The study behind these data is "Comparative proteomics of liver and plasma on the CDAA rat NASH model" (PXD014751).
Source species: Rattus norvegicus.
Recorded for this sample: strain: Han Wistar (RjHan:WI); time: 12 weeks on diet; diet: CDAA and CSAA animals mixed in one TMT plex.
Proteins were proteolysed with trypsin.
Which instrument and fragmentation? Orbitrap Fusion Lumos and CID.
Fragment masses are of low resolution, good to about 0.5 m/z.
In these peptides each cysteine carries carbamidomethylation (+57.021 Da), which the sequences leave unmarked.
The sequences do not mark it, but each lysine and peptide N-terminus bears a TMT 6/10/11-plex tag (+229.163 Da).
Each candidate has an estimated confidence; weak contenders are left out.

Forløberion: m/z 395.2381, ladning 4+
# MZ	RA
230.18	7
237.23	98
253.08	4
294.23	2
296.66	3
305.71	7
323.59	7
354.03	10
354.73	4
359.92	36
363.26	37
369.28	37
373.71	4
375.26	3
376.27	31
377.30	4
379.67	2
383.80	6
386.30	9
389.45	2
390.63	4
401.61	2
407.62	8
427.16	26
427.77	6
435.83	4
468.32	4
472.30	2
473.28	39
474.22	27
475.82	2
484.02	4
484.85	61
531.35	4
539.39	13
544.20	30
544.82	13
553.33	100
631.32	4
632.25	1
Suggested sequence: KHEDHPK (secure)
PTMs: only the fixed ones; Chemical formula: C62[13C]12H119N16[15N]3O18; Intensity explained: 61%; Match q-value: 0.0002; Protein match: Nucleobindin-2 (Nucb2, Q9JI85); Neutral mass: 1576.923 Da
Peak labels: 237.23: y2^2+; 363.26: y4^2+; 369.28: b5^3+; 376.27: y1; 377.30: y1 iso1; 473.28: y2; 484.85: b4^2+; 553.33: b5^2+